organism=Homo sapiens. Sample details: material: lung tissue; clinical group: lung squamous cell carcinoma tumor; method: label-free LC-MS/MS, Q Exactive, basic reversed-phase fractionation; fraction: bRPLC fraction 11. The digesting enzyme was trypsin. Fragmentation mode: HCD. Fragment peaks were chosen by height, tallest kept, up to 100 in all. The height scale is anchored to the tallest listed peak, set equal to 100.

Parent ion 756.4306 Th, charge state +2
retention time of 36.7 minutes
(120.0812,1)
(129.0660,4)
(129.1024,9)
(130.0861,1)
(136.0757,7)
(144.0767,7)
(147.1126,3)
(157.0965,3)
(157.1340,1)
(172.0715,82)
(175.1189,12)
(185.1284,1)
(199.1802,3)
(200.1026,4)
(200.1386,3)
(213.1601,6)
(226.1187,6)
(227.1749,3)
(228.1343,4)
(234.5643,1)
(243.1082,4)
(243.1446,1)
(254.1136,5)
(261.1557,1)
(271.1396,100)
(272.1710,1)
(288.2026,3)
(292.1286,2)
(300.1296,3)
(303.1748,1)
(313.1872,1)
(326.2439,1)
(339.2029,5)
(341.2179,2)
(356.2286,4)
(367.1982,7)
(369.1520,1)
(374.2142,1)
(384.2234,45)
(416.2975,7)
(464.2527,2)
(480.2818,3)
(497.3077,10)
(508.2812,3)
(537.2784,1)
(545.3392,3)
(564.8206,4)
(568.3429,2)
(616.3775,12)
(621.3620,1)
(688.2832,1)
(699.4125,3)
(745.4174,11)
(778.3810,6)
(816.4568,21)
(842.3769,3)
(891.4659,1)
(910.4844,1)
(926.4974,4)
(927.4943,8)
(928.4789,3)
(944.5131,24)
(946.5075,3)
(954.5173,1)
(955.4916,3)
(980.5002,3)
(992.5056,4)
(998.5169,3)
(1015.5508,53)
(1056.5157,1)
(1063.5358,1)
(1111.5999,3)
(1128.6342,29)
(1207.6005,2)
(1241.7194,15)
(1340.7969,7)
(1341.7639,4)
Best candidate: [Carbamyl]-QVLLAQAEAEKIR, 0.99
Modified residues: carbamylation on the N-terminus | Mass error: -0.1 ppm | Share of listed intensity explained: 83% | Bond coverage: 12 of 12 | Species: Homo sapiens
Labelled peaks:
a1	144.0767
int(LA-CO)	157.1340
b1	172.0715
y1	175.1189
int(LA)	185.1284
int(LL-CO)	199.1802
int(AQ)	200.1026
int(VL)	213.1601
int(LL)	227.1749
a2	243.1446
b2-NH3	254.1136
b2	271.1396
y2	288.2026
int(LAQ)	313.1872
int(VLL)	326.2439
a3	356.2286
b3-NH3	367.1982
b3	384.2234
y3	416.2975
y8-NH3(2+)	464.2527
b4-NH3	480.2818
b4	497.3077
y9(2+)	508.2812
y4	545.3392
y10(2+)	564.8206
b5	568.3429
y5	616.3775
y11(2+)	621.3620
y6	745.4174
y7	816.4568
y8-H2O	926.4974
y8-NH3	927.4943
y8	944.5131
y9-NH3	998.5169
y9	1015.5508
y10-NH3	1111.5999
y10	1128.6342
y11	1241.7194
y12	1340.7969